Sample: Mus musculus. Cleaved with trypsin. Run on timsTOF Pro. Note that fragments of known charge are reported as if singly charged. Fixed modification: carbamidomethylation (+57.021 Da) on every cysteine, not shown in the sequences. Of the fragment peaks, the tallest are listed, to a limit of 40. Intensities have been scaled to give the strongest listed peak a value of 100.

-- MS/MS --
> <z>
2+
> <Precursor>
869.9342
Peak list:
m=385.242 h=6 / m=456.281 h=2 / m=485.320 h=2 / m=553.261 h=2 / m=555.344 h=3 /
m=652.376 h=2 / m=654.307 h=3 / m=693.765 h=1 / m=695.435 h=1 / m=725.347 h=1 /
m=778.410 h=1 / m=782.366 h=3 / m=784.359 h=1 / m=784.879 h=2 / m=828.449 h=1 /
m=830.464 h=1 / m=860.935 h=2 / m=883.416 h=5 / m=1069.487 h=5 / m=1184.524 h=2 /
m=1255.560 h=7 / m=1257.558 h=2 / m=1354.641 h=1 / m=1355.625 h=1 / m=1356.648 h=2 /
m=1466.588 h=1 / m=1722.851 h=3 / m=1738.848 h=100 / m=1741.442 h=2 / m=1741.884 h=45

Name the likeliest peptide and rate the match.
LGK(hib)VADWTGATYQDK 90%

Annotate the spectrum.
b3 385.242
y4 553.261
b5 555.344
b6-18 652.376
y5 654.307
y6 725.347
y7 782.366
y13^2 784.879
prec-18^2 860.935
y8 883.416
y9 1069.487
y10 1184.524
y11 1255.560
y12 1354.641

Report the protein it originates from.
Eukaryotic translation initiation factor 3 subunit D (Eif3d, O70194), residues 39 to 53.

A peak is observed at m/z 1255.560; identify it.
Peak at m/z 1255.560, assigned y11: the last 11 residues (ADWTGATYQDK), charge 1+.